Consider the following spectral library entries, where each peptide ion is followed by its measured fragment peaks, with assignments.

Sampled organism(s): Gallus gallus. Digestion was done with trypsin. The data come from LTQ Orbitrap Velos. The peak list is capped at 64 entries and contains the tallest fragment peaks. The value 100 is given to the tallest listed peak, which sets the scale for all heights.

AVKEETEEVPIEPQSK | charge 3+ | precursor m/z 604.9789
101.07	3	immonium Q
102.06	11	immonium E
110.07	5	?
120.08	4	?
129.10	27	y1-H2O
130.09	3	y1-NH3
136.08	5	?
137.12	3	?
143.12	8	a2
147.11	6	y1
157.13	3	?
171.11	4	b2
173.13	2	?
175.12	3	?
183.15	10	int. PI-CO
185.13	4	?
187.07	4	?
197.13	3	int. VP
201.09	3	?
201.12	3	?
203.12	3	?
211.14	5	int. PI
215.14	15	int. IE-CO
225.12	2	int. IE-H2O
226.12	5	int. PQ
234.15	5	y2
243.13	13	int. IE
290.11	2	?
296.11	6	?
316.11	5	?
324.10	3	?
338.21	4	?
340.19	3	int. PIE
381.22	3	?
391.24	2	?
450.22	5	?
459.26	24	y4
521.25	6	?
557.30	3	?
571.29	3	?
588.30	10	y5
596.31	2	?
650.30	3	?
651.31	7	?
656.31	2	?
658.34	2	b6
701.39	11	y6
721.34	6	?
722.34	17	?
746.32	9	?
769.39	6	?
787.38	7	b7
798.44	100	y7
807.39	4	?
845.39	5	?
850.37	3	?
851.38	13	?
853.40	2	?
898.40	4	?
916.43	24	b8
964.47	13	?
967.47	12	?
1015.50	5	b9
1095.57	6	?
Certainty: 99%

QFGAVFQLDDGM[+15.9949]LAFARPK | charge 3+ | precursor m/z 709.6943
101.07	18	a1
102.06	14	?
110.07	15	?
120.08	93	immonium F
129.10	45	y1-H2O
133.04	21	?
136.08	23	?
137.12	8	?
143.12	12	?
147.11	8	y1
157.13	9	?
159.09	10	?
171.11	8	?
173.13	35	?
183.11	9	?
185.13	14	?
185.16	7	?
187.14	9	?
199.11	10	?
199.18	19	?
200.14	29	?
201.11	7	?
201.12	28	?
215.14	9	?
227.18	11	?
228.13	27	int. GAV
229.10	14	?
233.17	10	?
244.17	8	y2
248.14	7	a2
276.13	11	b2
327.20	31	?
330.17	12	?
342.18	18	?
387.17	9	b4-NH3
453.26	10	?
486.24	7	b5-NH3
562.96	7	?
618.37	9	y5
682.36	11	?
689.41	8	y6
704.34	15	?
739.38	10	y13^2
844.91	7	?
862.45	10	y15^2
891.45	10	?
956.51	19	?
986.48	15	?
1087.55	13	?
1099.56	25	?
1191.68	82	?
1216.59	33	?
1349.69	13	y12
1399.67	9	?
1624.82	29	y14
1686.86	100	?
1787.92	8	?
1799.94	34	?
1851.94	17	y17
1898.98	10	?
2109.06	35	?
2673.30	14	?
2815.32	22	?
2832.34	45	?
Certainty: 99%

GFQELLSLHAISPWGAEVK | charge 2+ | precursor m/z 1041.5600
101.07	3	immonium Q
102.06	1	immonium E
110.07	4	immonium H
120.08	7	immonium F
129.10	7	y1-H2O
136.08	6	?
147.11	4	y1
173.13	2	int. LS-CO
175.12	3	?
185.09	1	int. SP
197.13	1	?
200.14	1	?
201.12	2	int. LS
204.09	1	?
228.14	2	?
246.18	3	y2
258.11	4	int. QE
333.16	2	b3
462.20	4	b4
503.28	3	y5
575.28	4	b5
644.30	2	?
688.36	2	b6
757.39	2	b7-H2O
786.42	7	y7
873.45	11	y8
986.52	4	?
1025.54	2	b9
1026.53	2	?
1032.53	1	?
1057.57	7	y10
1096.58	4	b10
1194.63	10	y11
1209.67	4	b11
1210.65	3	?
1296.69	4	b12
1307.71	3	y12
1394.75	9	y13
1507.82	5	y14
1722.83	1	?
2082.10	100	p
Certainty: 90%

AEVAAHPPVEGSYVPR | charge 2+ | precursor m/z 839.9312
110.07	14	immonium H
120.08	2	?
129.10	9	?
130.09	3	?
133.04	19	?
136.08	4	immonium Y
137.12	2	?
141.07	2	?
147.11	7	?
158.09	12	y1-NH3
169.10	2	?
175.12	7	y1
186.09	11	?
201.09	3	b2
218.15	3	?
248.07	4	?
254.20	2	?
255.11	2	?
272.17	3	y2
288.14	6	?
300.16	6	b3
315.20	23	?
324.13	3	?
329.09	3	?
342.14	8	?
346.12	12	?
353.26	5	?
359.17	3	?
371.19	4	b4
414.24	2	a5
426.23	4	?
433.15	2	?
442.23	5	b5
476.18	4	?
482.31	3	?
488.21	12	?
552.30	3	?
553.34	4	?
559.29	3	?
569.27	4	?
579.29	24	b6
587.28	11	?
629.32	9	?
661.27	2	?
668.34	2	?
678.35	3	y6
686.35	3	?
744.36	6	?
787.41	2	?
822.43	3	?
823.41	4	?
832.42	3	?
904.38	20	?
1003.52	8	y9
1017.47	16	?
1100.58	100	y10
1132.49	30	?
1237.63	12	y11
1245.59	5	?
1246.57	9	?
1332.61	22	?
1478.77	3	y14
1492.63	4	?
1660.81	6	?
Certainty: 99%